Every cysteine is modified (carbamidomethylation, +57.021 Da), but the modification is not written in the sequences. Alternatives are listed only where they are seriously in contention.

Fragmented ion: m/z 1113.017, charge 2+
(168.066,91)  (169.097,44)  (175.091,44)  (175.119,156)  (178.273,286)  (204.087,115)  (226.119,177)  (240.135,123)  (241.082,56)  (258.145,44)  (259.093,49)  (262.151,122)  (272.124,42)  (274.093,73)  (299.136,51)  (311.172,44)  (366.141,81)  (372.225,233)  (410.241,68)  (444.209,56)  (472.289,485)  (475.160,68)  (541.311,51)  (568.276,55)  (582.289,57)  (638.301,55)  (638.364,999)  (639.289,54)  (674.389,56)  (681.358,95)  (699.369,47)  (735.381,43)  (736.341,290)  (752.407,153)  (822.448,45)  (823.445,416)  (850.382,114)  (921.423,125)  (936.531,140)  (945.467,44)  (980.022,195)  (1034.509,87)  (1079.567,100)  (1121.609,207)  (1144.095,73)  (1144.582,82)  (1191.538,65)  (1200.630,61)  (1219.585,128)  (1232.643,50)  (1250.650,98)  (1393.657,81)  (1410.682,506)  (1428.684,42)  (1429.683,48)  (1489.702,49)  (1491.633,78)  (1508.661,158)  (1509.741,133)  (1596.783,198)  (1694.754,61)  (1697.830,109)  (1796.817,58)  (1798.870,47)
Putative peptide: AGISTTSVCEGQIANPS(+79.97)PISR [99%]
Modified residues: phosphorylation on S17 | Formula: C88H150N27O36PS | Monoisotopic mass: 2224.0195 Da | Backbone bonds with an ion: 11 of 20 | Observed mass: 2224.019 Da | Order not fixed by the main ion series: A1-T6, S7-V8, C9-E10, G11-Q12, P18-I19
Ion assignments: y1+ 175.119, internal-GIS-H2O 240.135, internal-GIS 258.145, y2+ 262.151, b4-H2O+ 311.172, y4+ 472.289, internal-CEGQ 475.160, y5-H3PO4+ 541.311, y6-H3PO4+ 638.364, y5+ 639.289, b8-H2O+ 699.369, y6+ 736.341, y7-H3PO4+ 752.407, y8-H3PO4+ 823.445, y7+ 850.382, y8+ 921.423, y9-H3PO4+ 936.531, y9+ 1034.509, y11-H3PO4+ 1121.609, b12+ 1191.538, y11+ 1219.585, y12-H3PO4+ 1250.650, y13-H3PO4+ 1410.682, b15+ 1489.702, y13-NH3+ 1491.633, y13+ 1508.661, y14-H3PO4+ 1509.741, y15-H3PO4+ 1596.783, y15+ 1694.754, y16-H3PO4+ 1697.830, y17-H3PO4+ 1798.870

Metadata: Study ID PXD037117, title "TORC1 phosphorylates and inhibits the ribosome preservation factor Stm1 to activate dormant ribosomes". Species in the dataset: Saccharomyces cerevisiae and Homo sapiens. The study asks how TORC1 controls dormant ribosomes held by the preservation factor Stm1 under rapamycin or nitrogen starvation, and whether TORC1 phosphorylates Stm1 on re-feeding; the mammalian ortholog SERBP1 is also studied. Conditions of this sample: extract: phosphopeptides (Fe(III)-IMAC enrichment). Mass spectrometer used: Orbitrap Fusion Lumos.